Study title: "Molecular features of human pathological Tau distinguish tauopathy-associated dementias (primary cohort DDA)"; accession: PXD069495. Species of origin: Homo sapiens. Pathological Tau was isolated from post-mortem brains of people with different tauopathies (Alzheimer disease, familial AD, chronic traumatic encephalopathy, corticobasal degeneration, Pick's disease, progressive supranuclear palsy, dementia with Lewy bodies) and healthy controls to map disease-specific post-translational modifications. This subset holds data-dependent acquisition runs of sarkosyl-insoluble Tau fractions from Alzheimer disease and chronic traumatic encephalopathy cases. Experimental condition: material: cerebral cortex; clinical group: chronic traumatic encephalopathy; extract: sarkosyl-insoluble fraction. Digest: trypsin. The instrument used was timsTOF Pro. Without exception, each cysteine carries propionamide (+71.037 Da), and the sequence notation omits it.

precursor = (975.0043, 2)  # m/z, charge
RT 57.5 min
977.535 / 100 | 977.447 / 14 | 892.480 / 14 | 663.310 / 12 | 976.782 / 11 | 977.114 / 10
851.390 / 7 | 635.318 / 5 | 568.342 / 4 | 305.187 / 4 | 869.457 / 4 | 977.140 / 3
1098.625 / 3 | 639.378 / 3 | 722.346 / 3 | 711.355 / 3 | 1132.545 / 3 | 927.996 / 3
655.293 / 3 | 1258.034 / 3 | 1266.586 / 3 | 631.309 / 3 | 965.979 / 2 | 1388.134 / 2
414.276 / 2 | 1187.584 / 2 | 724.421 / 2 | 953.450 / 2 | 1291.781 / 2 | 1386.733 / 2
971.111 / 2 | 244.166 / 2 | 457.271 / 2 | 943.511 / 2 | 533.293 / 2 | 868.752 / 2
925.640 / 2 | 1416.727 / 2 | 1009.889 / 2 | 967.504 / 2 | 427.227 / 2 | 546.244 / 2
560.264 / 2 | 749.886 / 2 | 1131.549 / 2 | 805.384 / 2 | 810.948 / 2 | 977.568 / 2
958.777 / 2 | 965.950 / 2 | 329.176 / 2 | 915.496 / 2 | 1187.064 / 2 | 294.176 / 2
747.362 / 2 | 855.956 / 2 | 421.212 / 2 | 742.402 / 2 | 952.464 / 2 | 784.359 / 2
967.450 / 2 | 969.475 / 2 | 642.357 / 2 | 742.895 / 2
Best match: none found